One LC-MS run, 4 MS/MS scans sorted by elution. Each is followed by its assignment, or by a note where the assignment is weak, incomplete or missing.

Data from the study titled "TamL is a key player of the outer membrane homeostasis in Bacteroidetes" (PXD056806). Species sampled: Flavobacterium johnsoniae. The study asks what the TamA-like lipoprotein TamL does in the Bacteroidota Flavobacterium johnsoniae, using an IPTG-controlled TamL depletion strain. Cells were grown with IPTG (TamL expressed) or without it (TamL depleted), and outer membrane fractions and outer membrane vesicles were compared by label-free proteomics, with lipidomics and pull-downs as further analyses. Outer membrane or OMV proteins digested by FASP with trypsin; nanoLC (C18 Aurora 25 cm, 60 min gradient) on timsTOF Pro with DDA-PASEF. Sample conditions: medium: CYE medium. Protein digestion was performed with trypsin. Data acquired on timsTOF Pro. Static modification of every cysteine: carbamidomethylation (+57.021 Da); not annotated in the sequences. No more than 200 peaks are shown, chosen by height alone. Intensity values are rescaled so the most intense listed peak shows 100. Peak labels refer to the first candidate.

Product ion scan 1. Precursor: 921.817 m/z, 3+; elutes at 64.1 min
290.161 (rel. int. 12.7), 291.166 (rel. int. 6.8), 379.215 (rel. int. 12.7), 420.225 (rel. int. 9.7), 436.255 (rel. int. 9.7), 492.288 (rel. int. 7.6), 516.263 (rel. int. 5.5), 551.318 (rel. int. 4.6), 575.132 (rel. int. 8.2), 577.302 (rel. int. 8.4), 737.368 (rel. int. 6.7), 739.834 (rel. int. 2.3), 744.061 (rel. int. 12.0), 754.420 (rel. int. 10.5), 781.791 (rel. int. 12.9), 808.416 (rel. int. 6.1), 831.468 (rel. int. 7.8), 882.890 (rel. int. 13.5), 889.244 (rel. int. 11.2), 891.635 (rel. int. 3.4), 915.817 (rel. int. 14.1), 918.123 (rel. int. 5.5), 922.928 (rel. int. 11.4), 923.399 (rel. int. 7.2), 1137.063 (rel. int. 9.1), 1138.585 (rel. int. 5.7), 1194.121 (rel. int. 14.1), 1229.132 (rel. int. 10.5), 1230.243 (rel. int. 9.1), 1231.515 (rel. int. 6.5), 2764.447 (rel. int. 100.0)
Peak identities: 436.255 (y4), 379.215 (b4), 492.288 (b5 +I), 737.368 (b8 +GGM), 808.416 (b9 +A), 516.263 (y10-H2O²⁺), 290.161 (b3-H2O), 915.817 (precursor-H2O³⁺)
ID: GIHAIGGMAAQIPIRNNEEANAVAFAK [60%]; or something unlisted [40%]

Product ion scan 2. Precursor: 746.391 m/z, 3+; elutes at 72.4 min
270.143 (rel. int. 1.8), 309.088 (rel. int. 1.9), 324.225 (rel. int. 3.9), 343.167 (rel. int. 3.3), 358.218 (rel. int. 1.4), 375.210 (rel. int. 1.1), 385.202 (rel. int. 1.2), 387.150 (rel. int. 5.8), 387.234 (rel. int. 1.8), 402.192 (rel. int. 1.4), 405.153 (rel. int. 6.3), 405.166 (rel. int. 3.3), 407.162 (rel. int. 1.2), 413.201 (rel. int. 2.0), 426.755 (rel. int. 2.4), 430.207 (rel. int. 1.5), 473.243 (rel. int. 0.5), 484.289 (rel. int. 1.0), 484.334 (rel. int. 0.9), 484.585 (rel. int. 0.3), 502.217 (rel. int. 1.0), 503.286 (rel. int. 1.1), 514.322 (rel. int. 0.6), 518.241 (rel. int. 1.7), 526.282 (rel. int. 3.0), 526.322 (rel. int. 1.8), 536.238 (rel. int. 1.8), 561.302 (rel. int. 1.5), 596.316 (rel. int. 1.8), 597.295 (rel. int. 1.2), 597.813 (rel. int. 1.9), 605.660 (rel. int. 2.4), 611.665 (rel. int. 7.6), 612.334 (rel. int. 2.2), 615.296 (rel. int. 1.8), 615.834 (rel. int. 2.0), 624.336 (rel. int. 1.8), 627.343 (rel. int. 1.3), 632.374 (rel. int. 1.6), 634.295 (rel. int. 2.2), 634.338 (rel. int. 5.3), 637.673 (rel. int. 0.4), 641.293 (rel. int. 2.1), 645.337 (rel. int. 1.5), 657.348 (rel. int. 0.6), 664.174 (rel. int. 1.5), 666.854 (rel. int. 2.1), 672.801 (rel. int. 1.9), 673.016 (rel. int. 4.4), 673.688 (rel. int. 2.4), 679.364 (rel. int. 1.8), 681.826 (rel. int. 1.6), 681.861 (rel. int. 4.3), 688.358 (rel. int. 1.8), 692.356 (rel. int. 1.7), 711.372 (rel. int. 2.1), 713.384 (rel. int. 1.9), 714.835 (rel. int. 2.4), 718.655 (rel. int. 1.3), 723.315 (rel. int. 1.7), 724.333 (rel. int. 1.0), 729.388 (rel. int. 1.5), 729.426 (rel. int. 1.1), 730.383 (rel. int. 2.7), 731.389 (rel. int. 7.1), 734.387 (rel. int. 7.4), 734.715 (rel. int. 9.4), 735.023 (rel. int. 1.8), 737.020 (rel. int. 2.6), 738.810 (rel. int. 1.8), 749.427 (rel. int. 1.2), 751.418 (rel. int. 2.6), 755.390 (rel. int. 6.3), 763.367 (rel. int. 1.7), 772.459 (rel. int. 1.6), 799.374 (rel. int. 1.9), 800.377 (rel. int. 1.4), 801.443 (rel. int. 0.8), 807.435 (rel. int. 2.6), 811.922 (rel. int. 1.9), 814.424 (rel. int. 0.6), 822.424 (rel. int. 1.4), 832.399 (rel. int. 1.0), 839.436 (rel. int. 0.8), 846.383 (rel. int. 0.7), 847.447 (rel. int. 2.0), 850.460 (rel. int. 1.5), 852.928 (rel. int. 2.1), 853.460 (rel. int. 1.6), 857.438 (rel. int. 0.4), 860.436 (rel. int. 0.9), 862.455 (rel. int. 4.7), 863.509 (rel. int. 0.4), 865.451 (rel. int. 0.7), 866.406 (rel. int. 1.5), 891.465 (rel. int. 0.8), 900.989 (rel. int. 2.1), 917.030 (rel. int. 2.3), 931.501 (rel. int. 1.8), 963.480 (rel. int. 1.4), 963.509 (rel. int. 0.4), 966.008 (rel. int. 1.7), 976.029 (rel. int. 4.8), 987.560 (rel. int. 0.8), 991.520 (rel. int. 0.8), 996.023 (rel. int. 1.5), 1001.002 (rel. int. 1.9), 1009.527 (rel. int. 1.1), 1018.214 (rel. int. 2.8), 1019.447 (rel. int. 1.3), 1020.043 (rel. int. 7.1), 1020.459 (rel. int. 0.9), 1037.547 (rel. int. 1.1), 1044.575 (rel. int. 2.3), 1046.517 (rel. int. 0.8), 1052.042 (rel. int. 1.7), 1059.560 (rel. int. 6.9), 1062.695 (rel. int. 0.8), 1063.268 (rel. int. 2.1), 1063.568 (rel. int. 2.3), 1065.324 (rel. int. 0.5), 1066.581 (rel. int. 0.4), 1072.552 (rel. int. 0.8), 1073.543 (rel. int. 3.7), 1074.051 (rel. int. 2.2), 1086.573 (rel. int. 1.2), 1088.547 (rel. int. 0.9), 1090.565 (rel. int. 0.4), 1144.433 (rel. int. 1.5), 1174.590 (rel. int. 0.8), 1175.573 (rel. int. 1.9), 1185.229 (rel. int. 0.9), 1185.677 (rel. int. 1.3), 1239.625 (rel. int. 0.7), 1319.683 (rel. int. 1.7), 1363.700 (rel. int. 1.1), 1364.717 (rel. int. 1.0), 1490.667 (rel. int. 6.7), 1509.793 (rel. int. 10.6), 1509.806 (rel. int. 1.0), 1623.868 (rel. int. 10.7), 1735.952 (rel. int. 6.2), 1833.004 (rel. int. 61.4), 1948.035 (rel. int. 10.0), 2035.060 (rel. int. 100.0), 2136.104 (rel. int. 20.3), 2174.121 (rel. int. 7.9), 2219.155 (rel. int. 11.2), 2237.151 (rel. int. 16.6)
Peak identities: 634.338 (y6), 862.455 (y8 +DL), 963.509 (y9 +T), 681.861 (y13²⁺), 1509.793 (y14 +F), 755.390 (y14²⁺), 811.922 (y15²⁺ +I), 1735.952 (y16 +I), 1833.004 (y17 +P), 1948.035 (y18 +D), 2035.060 (y19 +S), 2136.104 (y20 +T), 405.166 (b4), 502.217 (b5 +P), 615.296 (b6 +I), 1175.573 (b11), 688.358 (b13²⁺ +VT), 852.928 (b16²⁺ +DLT), 402.192 (y4-H2O), 729.426 (y7-H2O), 473.243 (y9-H2O²⁺), 1044.575 (y10-H2O), 966.008 (y18-NH3²⁺), 1009.527 (y19-NH3²⁺), 1059.560 (y20-H2O²⁺), 387.150 (b4-H2O), 597.295 (b6-H2O), 857.438 (b8-H2O), 679.364 (b13-H2O²⁺), 2237.151 (precursor), 413.201 (int. SDPI)
ID: TTSDPIIFGDKVTDLTLSEGK [99%]

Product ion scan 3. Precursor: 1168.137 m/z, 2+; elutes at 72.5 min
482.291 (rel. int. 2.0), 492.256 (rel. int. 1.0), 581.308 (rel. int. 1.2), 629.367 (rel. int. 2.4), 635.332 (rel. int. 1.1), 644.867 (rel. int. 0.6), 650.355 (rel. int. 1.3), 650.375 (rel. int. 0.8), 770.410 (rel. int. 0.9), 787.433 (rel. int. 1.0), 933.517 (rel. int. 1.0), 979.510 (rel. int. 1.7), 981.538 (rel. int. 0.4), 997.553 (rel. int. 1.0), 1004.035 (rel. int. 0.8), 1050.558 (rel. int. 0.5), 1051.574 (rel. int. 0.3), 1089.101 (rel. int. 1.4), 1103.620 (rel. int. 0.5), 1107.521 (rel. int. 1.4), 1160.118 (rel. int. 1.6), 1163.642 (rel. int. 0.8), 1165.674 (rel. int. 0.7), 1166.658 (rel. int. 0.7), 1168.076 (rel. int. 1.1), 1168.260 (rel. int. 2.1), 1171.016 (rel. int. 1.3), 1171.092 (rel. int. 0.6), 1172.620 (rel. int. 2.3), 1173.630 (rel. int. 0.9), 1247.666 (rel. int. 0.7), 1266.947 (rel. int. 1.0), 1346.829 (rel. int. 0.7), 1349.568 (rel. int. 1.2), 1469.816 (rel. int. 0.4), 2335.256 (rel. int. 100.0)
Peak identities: 629.367 (y6), 787.433 (y8 +GT), 1172.620 (y13), 1469.816 (y16 +IAL), 1004.035 (y21²⁺), 650.355 (b6), 979.510 (b9 +SEI), 1050.558 (b10 +A), 1163.642 (b11 +L), 770.410 (y8-NH3), 1051.574 (y22-H2O²⁺), 2335.256 (precursor), 1173.630 (y13 M+1)
ID: NTLAHLSEIALGGTAVGTGLNTPK [60%]; or something unlisted [40%]

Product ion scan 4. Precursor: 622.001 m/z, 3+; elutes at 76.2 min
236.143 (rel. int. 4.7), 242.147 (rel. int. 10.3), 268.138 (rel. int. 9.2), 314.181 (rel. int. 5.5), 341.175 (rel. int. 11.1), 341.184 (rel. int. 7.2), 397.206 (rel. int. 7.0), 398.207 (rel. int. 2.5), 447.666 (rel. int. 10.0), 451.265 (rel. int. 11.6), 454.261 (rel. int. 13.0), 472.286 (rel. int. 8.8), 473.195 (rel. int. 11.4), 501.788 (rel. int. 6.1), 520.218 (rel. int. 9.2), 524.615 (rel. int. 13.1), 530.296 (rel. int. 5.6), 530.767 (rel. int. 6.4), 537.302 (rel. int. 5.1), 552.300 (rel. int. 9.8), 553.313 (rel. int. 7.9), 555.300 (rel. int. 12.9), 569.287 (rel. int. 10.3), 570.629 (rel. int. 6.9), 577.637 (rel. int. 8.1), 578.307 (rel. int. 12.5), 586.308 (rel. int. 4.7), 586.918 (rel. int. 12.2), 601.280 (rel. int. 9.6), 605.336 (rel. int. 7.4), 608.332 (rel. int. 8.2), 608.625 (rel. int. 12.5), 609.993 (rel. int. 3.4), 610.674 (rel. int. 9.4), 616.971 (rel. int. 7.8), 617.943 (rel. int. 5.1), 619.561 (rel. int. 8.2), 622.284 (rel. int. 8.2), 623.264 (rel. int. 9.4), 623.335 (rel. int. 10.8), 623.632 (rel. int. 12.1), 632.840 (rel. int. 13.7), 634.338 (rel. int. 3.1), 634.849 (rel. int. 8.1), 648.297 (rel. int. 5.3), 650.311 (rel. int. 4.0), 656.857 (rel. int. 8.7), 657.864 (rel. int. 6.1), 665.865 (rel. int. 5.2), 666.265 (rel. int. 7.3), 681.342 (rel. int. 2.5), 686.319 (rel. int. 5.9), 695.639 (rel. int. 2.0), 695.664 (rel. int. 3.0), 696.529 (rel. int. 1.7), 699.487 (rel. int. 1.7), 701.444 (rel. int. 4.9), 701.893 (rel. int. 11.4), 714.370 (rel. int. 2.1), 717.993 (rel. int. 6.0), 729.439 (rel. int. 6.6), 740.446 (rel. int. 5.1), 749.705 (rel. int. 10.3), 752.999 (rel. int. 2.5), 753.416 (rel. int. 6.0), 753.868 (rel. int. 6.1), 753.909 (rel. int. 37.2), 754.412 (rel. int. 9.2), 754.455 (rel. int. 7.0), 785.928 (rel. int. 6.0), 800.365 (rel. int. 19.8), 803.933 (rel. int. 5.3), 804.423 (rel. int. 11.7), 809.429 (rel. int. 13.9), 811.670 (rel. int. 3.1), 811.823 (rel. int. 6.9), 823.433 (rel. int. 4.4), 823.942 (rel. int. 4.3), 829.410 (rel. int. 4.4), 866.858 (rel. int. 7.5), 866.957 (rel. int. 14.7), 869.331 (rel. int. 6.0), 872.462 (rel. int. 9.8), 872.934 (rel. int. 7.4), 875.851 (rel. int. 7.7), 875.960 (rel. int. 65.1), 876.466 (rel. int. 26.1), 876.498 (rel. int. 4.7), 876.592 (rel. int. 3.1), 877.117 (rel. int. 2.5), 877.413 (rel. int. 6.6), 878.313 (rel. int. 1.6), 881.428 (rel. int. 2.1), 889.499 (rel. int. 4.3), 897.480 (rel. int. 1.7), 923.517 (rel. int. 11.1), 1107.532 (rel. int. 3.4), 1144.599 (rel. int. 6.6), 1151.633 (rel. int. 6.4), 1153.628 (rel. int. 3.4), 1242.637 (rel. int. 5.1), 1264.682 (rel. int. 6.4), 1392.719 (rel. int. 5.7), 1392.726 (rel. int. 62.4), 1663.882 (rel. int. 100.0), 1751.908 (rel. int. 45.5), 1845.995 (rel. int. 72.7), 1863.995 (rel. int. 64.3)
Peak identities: 552.300 (y4), 681.342 (y5 +E), 341.175 (y5²⁺), 809.429 (y6 +K), 1264.682 (y10), 632.840 (y10²⁺), 1392.726 (y11 +Q), 753.416 (y12²⁺ +I), 803.933 (y13²⁺ +T), 1663.882 (y14 +G), 555.300 (y14³⁺), 875.960 (y15²⁺ +S), 472.286 (b5), 714.370 (b7 +QN), 829.410 (b8 +D), 656.857 (b12²⁺), 268.138 (y4-NH3²⁺), 823.433 (y14-H2O²⁺), 866.957 (y15-H2O²⁺), 341.184 (b4-H2O), 454.261 (b5-H2O), 1863.995 (precursor), 823.942 (y14-H2O²⁺ M+1), 876.466 (y15²⁺ M+1)
ID: LSGTIQNDILKEFMVR [99%]